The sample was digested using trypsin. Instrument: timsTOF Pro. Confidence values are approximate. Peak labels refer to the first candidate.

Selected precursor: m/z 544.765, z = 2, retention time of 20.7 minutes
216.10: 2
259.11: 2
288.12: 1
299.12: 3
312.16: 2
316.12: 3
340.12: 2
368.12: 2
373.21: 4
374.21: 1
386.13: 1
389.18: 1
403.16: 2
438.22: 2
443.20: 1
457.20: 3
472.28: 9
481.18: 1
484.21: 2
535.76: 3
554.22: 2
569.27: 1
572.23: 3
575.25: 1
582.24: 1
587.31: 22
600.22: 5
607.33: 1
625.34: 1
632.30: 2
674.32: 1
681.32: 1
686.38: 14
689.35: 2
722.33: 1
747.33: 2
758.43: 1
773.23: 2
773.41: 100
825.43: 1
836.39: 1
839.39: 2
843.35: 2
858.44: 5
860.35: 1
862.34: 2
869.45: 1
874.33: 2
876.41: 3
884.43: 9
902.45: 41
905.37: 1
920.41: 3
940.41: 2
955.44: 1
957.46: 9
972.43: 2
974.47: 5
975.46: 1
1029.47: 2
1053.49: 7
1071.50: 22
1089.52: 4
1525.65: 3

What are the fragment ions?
{"316.12": "b2", "373.21": "y3", "403.16": "b3", "472.28": "y4", "535.76": "precursor-H2O++", "587.31": "y5", "686.38": "y6", "773.41": "y7", "884.43": "y8-H2O", "902.45": "y8"}

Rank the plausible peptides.
WESVDVTPR (confidence 99%)

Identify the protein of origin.
Isocitrate dehydrogenase [NAD] subunit 2, mitochondrial (PDIGIT_LOCUS154, A0A9W4XFY5), residues 84 to 92.

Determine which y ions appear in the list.
y3, y4, y5, y6, y7 and y8.